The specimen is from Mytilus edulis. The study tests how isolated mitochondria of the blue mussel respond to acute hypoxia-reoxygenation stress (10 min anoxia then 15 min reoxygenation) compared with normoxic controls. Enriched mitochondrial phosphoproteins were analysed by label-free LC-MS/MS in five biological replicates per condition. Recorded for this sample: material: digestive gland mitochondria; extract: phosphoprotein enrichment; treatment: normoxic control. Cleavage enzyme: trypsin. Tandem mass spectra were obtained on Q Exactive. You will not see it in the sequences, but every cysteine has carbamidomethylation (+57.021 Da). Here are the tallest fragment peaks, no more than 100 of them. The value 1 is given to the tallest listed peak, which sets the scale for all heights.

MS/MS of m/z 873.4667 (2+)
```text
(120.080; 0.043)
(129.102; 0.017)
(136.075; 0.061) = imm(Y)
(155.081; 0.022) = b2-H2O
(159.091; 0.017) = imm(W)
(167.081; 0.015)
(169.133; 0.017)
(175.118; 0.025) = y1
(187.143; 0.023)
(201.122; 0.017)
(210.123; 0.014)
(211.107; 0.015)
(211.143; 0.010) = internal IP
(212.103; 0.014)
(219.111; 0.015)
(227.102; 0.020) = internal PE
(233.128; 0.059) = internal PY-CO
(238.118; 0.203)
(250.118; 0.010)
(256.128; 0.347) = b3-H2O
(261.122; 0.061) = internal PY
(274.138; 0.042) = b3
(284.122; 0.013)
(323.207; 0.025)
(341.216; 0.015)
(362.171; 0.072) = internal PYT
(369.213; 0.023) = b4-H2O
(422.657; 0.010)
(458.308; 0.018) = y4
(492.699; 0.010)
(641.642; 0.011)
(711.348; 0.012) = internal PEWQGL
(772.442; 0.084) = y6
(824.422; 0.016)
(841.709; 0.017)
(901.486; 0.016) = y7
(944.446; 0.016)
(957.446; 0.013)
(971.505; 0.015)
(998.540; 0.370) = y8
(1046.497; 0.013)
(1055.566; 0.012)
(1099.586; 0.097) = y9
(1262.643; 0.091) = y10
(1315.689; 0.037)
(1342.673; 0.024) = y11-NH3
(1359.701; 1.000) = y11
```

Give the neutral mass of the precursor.
Applying (m/z − 1.00728) × 2 yields 1744.919 Da.

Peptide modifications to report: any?
None to report.

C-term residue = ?
Arginine (R)

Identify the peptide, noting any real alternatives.
ATTIPYTPEWQGLLR
Match probability: 99%

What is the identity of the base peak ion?
The ion y11 accounts for m/z 1359.701: the last 11 residues (PYTPEWQGLLR), charge 1+.

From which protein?
AnmK (MEDL_815, A0A8S3PPN7), residues 41 to 55.

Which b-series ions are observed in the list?
b3.